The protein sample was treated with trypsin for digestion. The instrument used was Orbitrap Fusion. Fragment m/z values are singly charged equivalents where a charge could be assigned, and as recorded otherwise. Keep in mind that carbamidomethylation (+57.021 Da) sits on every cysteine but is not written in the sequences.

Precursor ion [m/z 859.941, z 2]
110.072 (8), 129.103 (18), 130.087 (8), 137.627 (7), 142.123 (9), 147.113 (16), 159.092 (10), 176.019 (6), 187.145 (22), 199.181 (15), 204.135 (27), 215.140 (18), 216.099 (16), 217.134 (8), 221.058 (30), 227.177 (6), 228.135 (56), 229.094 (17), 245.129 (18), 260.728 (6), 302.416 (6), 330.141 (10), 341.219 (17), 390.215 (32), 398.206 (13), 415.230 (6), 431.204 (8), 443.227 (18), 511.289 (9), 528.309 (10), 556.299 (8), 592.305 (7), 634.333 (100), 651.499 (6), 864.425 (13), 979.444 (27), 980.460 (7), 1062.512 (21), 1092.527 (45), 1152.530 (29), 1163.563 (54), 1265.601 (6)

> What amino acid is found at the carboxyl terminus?
K, that is, lysine.

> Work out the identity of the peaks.
147.113 y1, 204.135 y2, 390.215 y3, 634.333 y5, 864.425 y7, 979.444 y8, 1092.527 y9, 1163.563 y10, 215.140 b2, 443.227 b4, 556.299 b5, 129.103 y1-H2O, 130.087 y1-NH3, 187.145 a2, 415.230 a4, 216.099 int TN, 217.134 int PF-CO, 228.135 int NL, 229.094 int NN, 245.129 int PF, 330.141 int TNN, 431.204 int PFW, 159.092 imm(W)

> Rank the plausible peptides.
LTNNLAIDTEPFWGK - 0.99

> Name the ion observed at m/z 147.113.
You are looking at y1 at m/z 147.113, which corresponds to the last residue (K), charge 1+.

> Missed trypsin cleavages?
It has none.

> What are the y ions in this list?
y1, y2, y3, y5, y7, y8, y9 and y10.